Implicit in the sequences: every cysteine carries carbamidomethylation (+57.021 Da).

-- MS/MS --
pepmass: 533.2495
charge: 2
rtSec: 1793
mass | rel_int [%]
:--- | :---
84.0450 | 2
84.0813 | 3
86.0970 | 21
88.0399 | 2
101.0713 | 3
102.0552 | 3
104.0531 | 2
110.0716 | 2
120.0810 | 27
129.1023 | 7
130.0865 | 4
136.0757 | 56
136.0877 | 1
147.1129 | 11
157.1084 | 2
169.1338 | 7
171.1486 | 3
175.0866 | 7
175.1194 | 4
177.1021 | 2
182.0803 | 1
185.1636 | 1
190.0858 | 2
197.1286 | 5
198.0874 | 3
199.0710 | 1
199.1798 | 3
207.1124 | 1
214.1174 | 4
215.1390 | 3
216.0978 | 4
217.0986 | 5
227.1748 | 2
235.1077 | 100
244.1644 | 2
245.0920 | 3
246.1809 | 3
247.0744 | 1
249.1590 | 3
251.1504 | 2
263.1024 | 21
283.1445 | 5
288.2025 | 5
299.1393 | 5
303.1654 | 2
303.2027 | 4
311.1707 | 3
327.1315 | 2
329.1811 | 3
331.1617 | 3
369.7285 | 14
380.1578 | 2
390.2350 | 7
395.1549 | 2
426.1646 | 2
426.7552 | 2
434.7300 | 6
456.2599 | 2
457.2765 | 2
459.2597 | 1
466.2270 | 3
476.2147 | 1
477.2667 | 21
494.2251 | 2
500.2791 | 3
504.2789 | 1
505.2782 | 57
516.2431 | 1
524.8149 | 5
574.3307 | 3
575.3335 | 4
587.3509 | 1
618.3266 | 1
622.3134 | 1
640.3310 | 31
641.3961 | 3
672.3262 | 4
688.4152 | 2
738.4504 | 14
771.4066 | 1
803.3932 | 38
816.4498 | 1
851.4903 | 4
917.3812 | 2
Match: DFYYSSGVK, 99%
Modifications: none
Molecular formula: C50H68N10O16
Calculated mass: 1064.4815 Da
Error: +2.8 ppm
Bonds covered: 7 of 8
Fragment annotation:
ion	m/z
a2	235.1077
imm. Y	136.0757
y7	803.3932
y6	640.3310
imm. F	120.0810
b2	263.1024
y5	477.2667
y1	147.1129
y1-H2O	129.1023
y4	390.2350
YY-CO internal	299.1393
y1-NH3	130.0865
y3	303.2027
y2	246.1809
b2-H2O	245.0920
imm. K-NH3	84.0813
SSGV internal	331.1617
b3	426.1646
a1	88.0399
YSSG internal	395.1549
YY internal	327.1315
y6-H2O	622.3134
y5-H2O	459.2597

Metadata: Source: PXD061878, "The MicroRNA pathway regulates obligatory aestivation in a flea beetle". Sample organism: Psylliodes chrysocephalus. Recorded for this sample: material: whole body, adult females (pool of 4). Proteins were cut into peptides with trypsin. Acquisition: HCD on Q Exactive.